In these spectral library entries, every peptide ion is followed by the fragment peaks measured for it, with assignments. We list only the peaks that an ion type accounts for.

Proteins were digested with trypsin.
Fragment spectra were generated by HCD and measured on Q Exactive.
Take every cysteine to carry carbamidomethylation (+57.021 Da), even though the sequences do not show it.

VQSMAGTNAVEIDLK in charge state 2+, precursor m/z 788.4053
m/z=129.102, I=28 (y(1)-H2O) | m/z=130.086, I=9 (y(1)-NH3) | m/z=147.112, I=17 (y(1)) | m/z=200.139, I=13 (a(2)) |
m/z=201.122, I=15 (VE-CO internal) | m/z=211.107, I=35 (b(2)-NH3) | m/z=216.097, I=11 (QS internal) | m/z=219.079, I=10 (SM internal) |
m/z=228.133, I=100 (b(2)) | m/z=229.117, I=9 (VE internal) | m/z=260.196, I=18 (y(2)) | m/z=285.154, I=8 (NAV internal) |
m/z=297.154, I=24 (b(3)-H2O) | m/z=315.165, I=41 (b(3)) | m/z=375.222, I=19 (y(3)) | m/z=428.194, I=9 (b(4)-H2O) |
m/z=488.305, I=16 (y(4)) | m/z=617.350, I=22 (y(5)) | m/z=729.863, I=10 (y(14)-H2O++) | m/z=901.497, I=15 (y(8)) |
m/z=1002.548, I=13 (y(9)) | m/z=1059.564, I=63 (y(10)) | m/z=1130.601, I=49 (y(11)) | m/z=1261.643, I=20 (y(12)) |
m/z=1348.672, I=91 (y(13))
Estimated probability: 99%

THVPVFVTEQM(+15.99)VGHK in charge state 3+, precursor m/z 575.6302
m/z=120.081, I=50 (Imm-F) | m/z=129.102, I=17 (y(1)-H2O) | m/z=130.086, I=9 (y(1)-NH3) | m/z=147.112, I=16 (y(1)) |
m/z=169.133, I=23 (VP-CO internal) | m/z=195.087, I=24 (GH internal) | m/z=197.128, I=26 (VP internal) | m/z=201.122, I=12 (VT internal) |
m/z=239.113, I=91 (b(2)) | m/z=284.172, I=9 (y(2)) | m/z=338.181, I=100 (b(3)) | m/z=341.190, I=20 (y(3)) |
m/z=344.197, I=18 (PVF internal) | m/z=440.264, I=12 (y(4)) | m/z=473.224, I=19 (y(8)++) | m/z=534.302, I=38 (b(5)) |
m/z=587.294, I=12 (y(5)) | m/z=596.297, I=10 (y(10)++) | m/z=662.353, I=14 (y(12)-CH4SO++) | m/z=663.354, I=17 (b(6)-H2O) |
m/z=681.370, I=64 (b(6)) | m/z=694.351, I=31 (y(12)++) | m/z=698.330, I=13 (y(6)-NH3) | m/z=715.353, I=16 (y(6)) |
m/z=743.881, I=12 (y(13)++) | m/z=780.425, I=22 (b(7)) | m/z=844.383, I=21 (y(7)) | m/z=881.447, I=29 (y(8)-CH4SO) |
m/z=945.443, I=48 (y(8)) | m/z=1044.515, I=16 (y(9)) | m/z=1191.581, I=14 (y(10))
Estimated probability: 99%

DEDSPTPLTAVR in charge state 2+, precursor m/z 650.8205
m/z=328.706, I=9 (y(6)++) | m/z=342.091, I=7 (b(3)-H2O) | m/z=345.224, I=6 (y(3)) | m/z=360.102, I=32 (b(3)) |
m/z=370.225, I=4 (y(7)-H2O++) | m/z=418.753, I=3 (y(8)-H2O++) | m/z=427.757, I=16 (y(8)++) | m/z=429.123, I=8 (b(4)-H2O) |
m/z=446.271, I=9 (y(4)) | m/z=447.134, I=20 (b(4)) | m/z=462.263, I=4 (y(9)-H2O++) | m/z=471.273, I=5 (y(9)++) |
m/z=519.780, I=6 (y(10)-H2O++) | m/z=641.820, I=6 (prec-H2O++) | m/z=656.406, I=61 (y(6)) | m/z=757.453, I=14 (y(7)) |
m/z=836.497, I=5 (y(8)-H2O) | m/z=854.505, I=100 (y(8)) | m/z=941.535, I=21 (y(9)) | m/z=1038.551, I=4 (y(10)-H2O) |
m/z=1056.563, I=23 (y(10))
Estimated probability: 99%

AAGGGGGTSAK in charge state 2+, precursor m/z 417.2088
m/z=60.045, I=2 (Imm-S) | m/z=84.081, I=13 (Imm-K-NH3) | m/z=87.056, I=6 (GG-CO internal) | m/z=101.071, I=6 (AG-CO internal) |
m/z=115.050, I=10 (GG internal) | m/z=115.086, I=100 (a(2)) | m/z=129.066, I=12 (AG internal) | m/z=129.102, I=21 (y(1)-H2O) |
m/z=130.085, I=6 (y(1)-NH3) | m/z=143.081, I=79 (b(2)) | m/z=147.112, I=15 (y(1)) | m/z=186.086, I=2 (AGG internal) |
m/z=200.102, I=9 (b(3)) | m/z=218.149, I=7 (y(2)) | m/z=289.149, I=7 (y(7)++) | m/z=305.179, I=7 (y(3)) |
m/z=317.660, I=6 (y(8)++) | m/z=346.168, I=6 (y(9)++) | m/z=381.689, I=6 (y(10)++) | m/z=463.248, I=6 (y(5)) |
m/z=520.267, I=10 (y(6)) | m/z=577.291, I=17 (y(7)) | m/z=634.313, I=14 (y(8)) | m/z=691.334, I=79 (y(9)) |
m/z=762.363, I=3 (y(10))
Estimated probability: 99%

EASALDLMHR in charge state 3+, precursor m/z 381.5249
m/z=84.045, I=19 (Imm-E-H2O) | m/z=86.097, I=100 (Imm-L/I) | m/z=88.040, I=5 (Imm-D) | m/z=102.055, I=9 (a(1)) |
m/z=104.053, I=7 (Imm-M) | m/z=110.071, I=4 (Imm-H) | m/z=112.087, I=3 (Imm-R-NH3) | m/z=129.112, I=2 (Imm-R) |
m/z=131.081, I=41 (AS-CO internal) | m/z=157.133, I=28 (AL-CO internal) | m/z=159.076, I=24 (AS internal) | m/z=173.091, I=12 (a(2)) |
m/z=175.118, I=34 (y(1)) | m/z=183.076, I=22 (b(2)-H2O) | m/z=185.127, I=9 (AL internal) | m/z=201.123, I=20 (LD-CO internal) |
m/z=229.117, I=13 (LD internal) | m/z=270.107, I=10 (b(3)-H2O) | m/z=278.653, I=17 (y(4)++) | m/z=300.154, I=6 (ALD internal) |
m/z=312.176, I=27 (y(2)) | m/z=336.166, I=22 (y(5)++) | m/z=341.145, I=7 (b(4)-H2O) | m/z=342.202, I=4 (LDL internal) |
m/z=383.702, I=5 (y(6)-H2O++) | m/z=392.708, I=39 (y(6)++) | m/z=428.227, I=20 (y(7)++) | m/z=443.216, I=41 (y(3)) |
m/z=471.745, I=14 (y(8)++) | m/z=556.299, I=36 (y(4)) | m/z=671.326, I=58 (y(5)) | m/z=784.410, I=16 (y(6))
Estimated probability: 99%